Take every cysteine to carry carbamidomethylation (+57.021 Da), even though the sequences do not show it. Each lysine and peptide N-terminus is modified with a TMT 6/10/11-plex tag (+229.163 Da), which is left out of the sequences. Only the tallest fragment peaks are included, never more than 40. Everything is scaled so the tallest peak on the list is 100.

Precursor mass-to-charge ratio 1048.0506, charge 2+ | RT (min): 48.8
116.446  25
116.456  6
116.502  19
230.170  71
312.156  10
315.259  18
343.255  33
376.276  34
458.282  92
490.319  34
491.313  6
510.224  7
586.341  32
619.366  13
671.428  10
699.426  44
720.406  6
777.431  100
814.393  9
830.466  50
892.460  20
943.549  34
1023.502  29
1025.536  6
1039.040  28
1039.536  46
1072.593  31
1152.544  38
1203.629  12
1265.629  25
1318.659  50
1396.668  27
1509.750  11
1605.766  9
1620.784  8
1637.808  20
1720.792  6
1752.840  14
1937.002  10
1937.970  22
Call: IDQLMIEMDGTENK - 0.99
PTMs: only the fixed ones
Formula: C83[13C]8H153N19[15N]2O30S2
Precursor mass error: +5.9 ppm
Intensity explained: 88%
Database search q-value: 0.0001
Residues the ladder does not order: none
Ion assignments: 230.170 (whole tag) | 315.259 (a1) | 343.255 (b1) | 376.276 (y1) | 458.282 (b2) | 490.319 (y2) | 586.341 (b3) | 619.366 (y3) | 671.428 (a4) | 699.426 (b4) | 720.406 (y4) | 777.431 (y5) | 830.466 (b5) | 892.460 (y6) | 943.549 (b6) | 1023.502 (y7) | 1039.040 (precursor-H2O^2) | 1039.536 (precursor-NH3^2) | 1072.593 (b7) | 1152.544 (y8) | 1203.629 (b8) | 1265.629 (y9) | 1318.659 (b9) | 1396.668 (y10) | 1509.750 (y11) | 1605.766 (b12) | 1620.784 (y12-NH3) | 1637.808 (y12) | 1752.840 (y13)

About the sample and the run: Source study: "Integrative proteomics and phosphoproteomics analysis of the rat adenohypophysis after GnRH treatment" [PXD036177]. The sample material stems from Rattus norvegicus. Recorded for this sample: material: adenohypophysis; multiplexed conditions: negative control and GnRH (gonadorelin) treated. Peptides were generated by digestion with trypsin. The fragmentation method was HCD, and the measurements were made on Q Exactive HF.